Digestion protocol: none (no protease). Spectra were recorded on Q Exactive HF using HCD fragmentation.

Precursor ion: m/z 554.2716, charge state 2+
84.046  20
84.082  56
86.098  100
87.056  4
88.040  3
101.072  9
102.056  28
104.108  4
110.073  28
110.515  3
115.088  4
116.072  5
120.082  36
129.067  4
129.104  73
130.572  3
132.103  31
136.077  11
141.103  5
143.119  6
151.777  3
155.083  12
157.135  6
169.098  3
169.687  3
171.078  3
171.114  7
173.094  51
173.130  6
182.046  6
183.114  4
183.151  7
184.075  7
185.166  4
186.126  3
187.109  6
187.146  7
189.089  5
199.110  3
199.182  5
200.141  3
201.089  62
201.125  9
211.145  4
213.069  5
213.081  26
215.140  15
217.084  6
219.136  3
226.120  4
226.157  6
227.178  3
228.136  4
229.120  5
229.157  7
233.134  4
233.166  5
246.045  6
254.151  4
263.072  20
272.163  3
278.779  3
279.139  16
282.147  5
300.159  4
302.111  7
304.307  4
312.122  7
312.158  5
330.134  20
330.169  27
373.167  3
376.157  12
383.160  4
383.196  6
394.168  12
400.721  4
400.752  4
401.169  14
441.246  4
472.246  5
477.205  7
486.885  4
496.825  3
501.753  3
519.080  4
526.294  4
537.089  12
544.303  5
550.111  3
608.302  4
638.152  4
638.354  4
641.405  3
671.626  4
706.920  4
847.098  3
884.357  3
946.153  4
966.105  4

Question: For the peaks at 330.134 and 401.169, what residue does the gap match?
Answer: The interval measures 71.035 and matches alanine (A), residue mass 71.037.

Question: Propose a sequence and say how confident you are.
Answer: AEEAVTLDM[Oxidation]L (secure)

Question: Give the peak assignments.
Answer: {"imm. E-H2O": 84.046, "imm. L/I": 86.098, "imm. D": 88.040, "imm. E": 102.056, "y1": 132.103, "a2": 173.094, "b2": 201.089, "y2-CH4SO": 215.140, "internal-AVT-H2O": 254.151, "internal-AVT": 272.163, "y2": 279.139, "internal-EAV-H2O": 282.147, "internal-EAV": 300.159, "b3-H2O": 312.122, "b3": 330.134, "y3-CH4SO": 330.169, "y3-H2O": 376.157, "b4-H2O": 383.160, "y3": 394.168, "b4": 401.169, "internal-TLDM[Oxidation]": 477.205, "y5-CH4SO": 544.303, "y5": 608.302}

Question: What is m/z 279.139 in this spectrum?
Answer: That's y2 at m/z 279.139, in other words the last 2 residues (ML), charge 1+.

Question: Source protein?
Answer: ATP synthase F(1) complex subunit delta, mitochondrial (ATP5F1D, P30049), residues 116 to 125.

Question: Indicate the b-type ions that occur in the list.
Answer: b2, b3 and b4.

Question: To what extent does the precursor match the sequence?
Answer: The calculated m/z comes out at 554.2655, for an error of +10.9 ppm.